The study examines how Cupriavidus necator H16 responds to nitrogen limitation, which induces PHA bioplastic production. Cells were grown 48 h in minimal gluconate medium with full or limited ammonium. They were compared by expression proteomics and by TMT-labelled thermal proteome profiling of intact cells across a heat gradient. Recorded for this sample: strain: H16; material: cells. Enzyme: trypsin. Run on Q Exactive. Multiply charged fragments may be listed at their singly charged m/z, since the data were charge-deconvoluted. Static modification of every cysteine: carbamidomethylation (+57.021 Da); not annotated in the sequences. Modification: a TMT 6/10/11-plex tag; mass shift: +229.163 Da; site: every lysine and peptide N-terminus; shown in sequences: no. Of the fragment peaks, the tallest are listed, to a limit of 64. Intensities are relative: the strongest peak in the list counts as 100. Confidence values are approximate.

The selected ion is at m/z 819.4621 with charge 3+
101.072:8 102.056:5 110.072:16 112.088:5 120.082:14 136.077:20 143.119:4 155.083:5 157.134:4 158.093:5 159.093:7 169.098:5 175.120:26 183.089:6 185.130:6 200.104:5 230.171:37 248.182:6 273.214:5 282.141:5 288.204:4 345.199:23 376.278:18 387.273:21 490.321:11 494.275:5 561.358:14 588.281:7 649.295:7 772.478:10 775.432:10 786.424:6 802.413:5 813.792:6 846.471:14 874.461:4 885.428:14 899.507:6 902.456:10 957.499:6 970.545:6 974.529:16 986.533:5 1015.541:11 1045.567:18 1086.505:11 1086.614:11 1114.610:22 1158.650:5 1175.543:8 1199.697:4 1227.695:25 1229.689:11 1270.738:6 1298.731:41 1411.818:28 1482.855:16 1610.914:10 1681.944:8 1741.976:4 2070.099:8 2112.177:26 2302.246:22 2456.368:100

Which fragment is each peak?
175.120  y1
288.204  y2
387.273  y3
775.432  y7
846.471  y8
974.529  y9
1045.567  y10
1158.650  y11
1229.689  y12
2112.177  y20
345.199  b1
902.456  b6
1015.541  b7
1114.610  b8
1227.695  b9
1298.731  b10
1411.818  b11
1482.855  b12
1610.914  b13
1681.944  b14
2070.099  b18
158.093  y1-NH3
957.499  y9-NH3
885.428  b6-NH3
874.461  a6
1086.614  a8
1199.697  a9
1270.738  a10
813.792  parent-NH3³⁺
2456.368  parent
157.134  int IA-CO
185.130  int IA
200.104  int AQ
101.072  Imm-Q
102.056  Imm-E
112.088  Imm-R-NH3
230.171  cleaved tag

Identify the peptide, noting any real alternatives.
N[Deamidated]GSRQELVIALAQASSVDVLR, secure, 98%

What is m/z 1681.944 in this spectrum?
m/z 1681.944 is b14: the first 14 residues (NGSRQELVIALAQA), charge 1+.